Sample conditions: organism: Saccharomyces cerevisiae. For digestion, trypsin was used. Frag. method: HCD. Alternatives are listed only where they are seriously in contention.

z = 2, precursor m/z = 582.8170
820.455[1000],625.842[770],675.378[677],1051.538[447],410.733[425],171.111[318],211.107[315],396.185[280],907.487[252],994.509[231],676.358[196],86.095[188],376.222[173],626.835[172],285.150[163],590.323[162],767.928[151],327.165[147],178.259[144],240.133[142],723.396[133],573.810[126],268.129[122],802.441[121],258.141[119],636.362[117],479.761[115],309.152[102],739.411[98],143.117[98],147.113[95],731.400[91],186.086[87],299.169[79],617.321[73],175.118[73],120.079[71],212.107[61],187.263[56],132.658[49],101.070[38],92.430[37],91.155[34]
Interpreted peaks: 86.10 is immonium L/I | 101.07 is immonium Q | 120.08 is immonium F | 143.12 is a_2 | 147.11 is y_1 | 171.11 is b_2 | 240.13 is b_3-H2O | 258.14 is b_3 | 327.17 is b_4-H2O | 376.22 is y_3 | 410.73 is y_7++ | 573.81 is precursor-H2O++ | 636.36 is y_5 | 723.40 is y_6 | 802.44 is y_7-H2O | 820.46 is y_7 | 907.49 is y_8 | 994.51 is y_9 | 1051.54 is y_10
Candidate sequences:
- LGSSPSFLTQK	99%
Formula: C52H85N13O17; Calculated monoisotopic mass: 1163.6186 Da; Precursor mass error: +0.7 ppm; Explained intensity: 51%; Cleavages seen: 8 of 10; Measured neutral mass: 1163.619 Da